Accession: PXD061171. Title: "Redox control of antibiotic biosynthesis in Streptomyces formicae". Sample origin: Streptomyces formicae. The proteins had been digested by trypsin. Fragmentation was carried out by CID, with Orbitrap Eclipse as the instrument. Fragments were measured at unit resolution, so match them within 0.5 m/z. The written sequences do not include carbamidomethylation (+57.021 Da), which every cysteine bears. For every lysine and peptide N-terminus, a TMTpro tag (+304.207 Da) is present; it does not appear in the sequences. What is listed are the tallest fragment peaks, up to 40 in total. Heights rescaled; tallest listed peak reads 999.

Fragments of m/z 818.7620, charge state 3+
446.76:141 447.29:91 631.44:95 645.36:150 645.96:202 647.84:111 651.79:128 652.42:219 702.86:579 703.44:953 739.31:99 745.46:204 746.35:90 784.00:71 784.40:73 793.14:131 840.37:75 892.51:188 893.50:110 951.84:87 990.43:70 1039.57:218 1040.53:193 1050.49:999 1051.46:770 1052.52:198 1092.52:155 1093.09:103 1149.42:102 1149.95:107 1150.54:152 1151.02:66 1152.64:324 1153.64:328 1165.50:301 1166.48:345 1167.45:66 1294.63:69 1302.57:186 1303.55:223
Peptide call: VNINFFIHDPITGEQYSR (confidence 99%)
Molecular formula: C106[13C]7H169N27[15N]2O32 | Monoisotopic mass: 2453.2664 Da | Precursor error: -0.9 ppm | Backbone bonds with an ion: 10 of 17 | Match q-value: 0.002 | Source protein: Glutamine synthetase (KY5_2186, A0A291Q6Z0) | Organism: Streptomyces formicae | Precursor neutral mass: 2453.264 Da | Peptide ends: one end was not made by the enzyme
Ions assigned: {"1050.49": "y_9", "1051.46": "y_9 isotope", "702.86": "b_9 2+", "1152.64": "b_7", "1165.50": "y_10", "1039.57": "b_6", "745.46": "b_4", "892.51": "b_5", "1302.57": "y_11", "645.36": "b_8 2+", "446.76": "b_5 2+", "651.79": "y_11 2+", "893.50": "b_5 isotope", "739.31": "y_6", "631.44": "b_3", "746.35": "b_4 isotope", "951.84": "b_14 2+", "840.37": "y_7"}